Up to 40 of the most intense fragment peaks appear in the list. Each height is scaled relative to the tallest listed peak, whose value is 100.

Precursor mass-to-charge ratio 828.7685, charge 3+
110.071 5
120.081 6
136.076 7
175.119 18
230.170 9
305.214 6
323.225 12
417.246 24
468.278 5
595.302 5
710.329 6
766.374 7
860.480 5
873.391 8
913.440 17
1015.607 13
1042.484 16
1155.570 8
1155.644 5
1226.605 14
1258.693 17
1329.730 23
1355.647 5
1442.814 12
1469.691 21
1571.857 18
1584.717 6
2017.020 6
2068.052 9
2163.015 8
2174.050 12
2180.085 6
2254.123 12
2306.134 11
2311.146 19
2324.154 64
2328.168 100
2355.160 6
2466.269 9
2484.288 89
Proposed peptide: (tmtpro)-YK(tmtpro)DNEAIEFSFDLER, probability 99%
PTMs: a TMTpro tag on the N-terminus and a TMTpro tag on K2
Chemical formula: C100[13C]14H172N22[15N]4O35
Matched intensity: 53%
Bonds covered: 11 of 14
Observed mass: 2483.284 Da
Fragment ions: 120.081 -> immonium F, 136.076 -> immonium Y, 175.119 -> y1, 305.214 -> cleaved tag, 417.246 -> y3, 468.278 -> b1, 766.374 -> y6, 913.440 -> y7, 1015.607 -> b3, 1042.484 -> y8, 1155.570 -> y9, 1226.605 -> y10, 1258.693 -> b5, 1329.730 -> b6, 1355.647 -> y11, 1442.814 -> b7, 1469.691 -> y12, 1571.857 -> b8, 1584.717 -> y13, 2017.020 -> y14, 2068.052 -> b12, 2484.288 -> precursor

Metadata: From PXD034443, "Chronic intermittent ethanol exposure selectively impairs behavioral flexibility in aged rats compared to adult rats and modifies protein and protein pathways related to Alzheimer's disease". The biological source of the sample is Rattus norvegicus. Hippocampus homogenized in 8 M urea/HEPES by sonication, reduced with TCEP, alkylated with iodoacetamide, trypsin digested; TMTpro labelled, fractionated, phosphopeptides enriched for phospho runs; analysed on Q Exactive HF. Sample details: material: hippocampus; time: young adult (8 weeks old at start); tmt mix: ethanol gavage and water gavage rats; fraction: 22. Peptides were produced with trypsin as the protease. Spectrometer: Q Exactive HF.